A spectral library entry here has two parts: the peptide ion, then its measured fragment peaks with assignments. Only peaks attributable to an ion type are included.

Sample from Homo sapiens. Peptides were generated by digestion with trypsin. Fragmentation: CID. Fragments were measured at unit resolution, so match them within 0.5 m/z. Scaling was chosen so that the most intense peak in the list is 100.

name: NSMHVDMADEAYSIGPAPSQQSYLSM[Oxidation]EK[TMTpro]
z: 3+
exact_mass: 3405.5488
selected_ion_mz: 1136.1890
mass_to_charge: [451.38, 580.46, 809.39, 814.44, 893.40, 921.99, 927.55, 928.52, 978.46, 1001.39, 1022.06, 1090.50, 1104.04, 1115.87, 1177.65, 1178.64, 1201.53, 1305.65, 1364.48, 1434.60, 1451.56, 1546.62, 1564.66, 1565.65, 1617.79, 1618.80, 1621.64, 1622.56, 1789.69]
int: [8, 9, 33, 29, 20, 100, 18, 13, 12, 11, 13, 9, 14, 10, 13, 11, 11, 8, 18, 8, 8, 31, 33, 40, 14, 12, 16, 19, 14]
ann: ["y1", "y2", "y11++", "y4", "y13++", "y14++", "y5", "y5 isotope", "y15++ or b19-H2O++", "b9", "y16++", "y6", "y17++", "b21++", "y7", "y7 isotope", "b11", "y8", "b12", "b13-NH3", "b13", "b14-H2O", "b14", "b14 isotope", "y11", "y11 isotope", "b15", "b15 isotope", "b17"]
Chance of being right: 99%